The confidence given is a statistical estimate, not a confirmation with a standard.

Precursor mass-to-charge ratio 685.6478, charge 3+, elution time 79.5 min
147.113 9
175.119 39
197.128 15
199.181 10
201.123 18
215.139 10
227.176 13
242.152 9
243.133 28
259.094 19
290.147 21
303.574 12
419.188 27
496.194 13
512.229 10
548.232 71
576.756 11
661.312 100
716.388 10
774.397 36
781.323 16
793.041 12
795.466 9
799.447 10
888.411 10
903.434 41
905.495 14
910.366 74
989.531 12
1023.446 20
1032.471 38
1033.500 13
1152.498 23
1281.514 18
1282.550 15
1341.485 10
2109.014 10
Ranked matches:
* GWHDVDAEIEEILEEDR, probability 0.99
Modifications: none
Theoretical neutral mass: 2053.9229 Da
Precursor mass error: -0.6 ppm
Share of listed intensity explained: 75%
Bond coverage: 11 of 16
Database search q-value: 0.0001
Species: Bos taurus
Residues the ladder does not order: G1-D4, V5-A7
Ion assignments:
- y1, 175.119
- y2, 290.147
- y3, 419.188
- y4, 548.232
- y5, 661.312
- y6, 774.397
- y7, 903.434
- y8, 1032.471
- b4, 496.194
- b7, 781.323
- b8, 910.366
- b9, 1023.446
- b9^2, 512.229
- b10, 1152.498
- b10^2, 576.756
- b11, 1281.514
- internal IL-CO, 199.181
- internal EI-CO, 215.139
- internal IL, 227.176
- internal EI, 243.133

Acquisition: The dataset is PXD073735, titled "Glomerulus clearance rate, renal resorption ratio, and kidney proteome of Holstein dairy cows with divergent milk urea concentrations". Species: Bos taurus. Conditions of this sample: strain: German Holstein; material: kidney cortex and medulla; medium: total mixed ration, 15% crude protein. Proteolysis was carried out with trypsin. The peptides were measured on Q Exactive HF.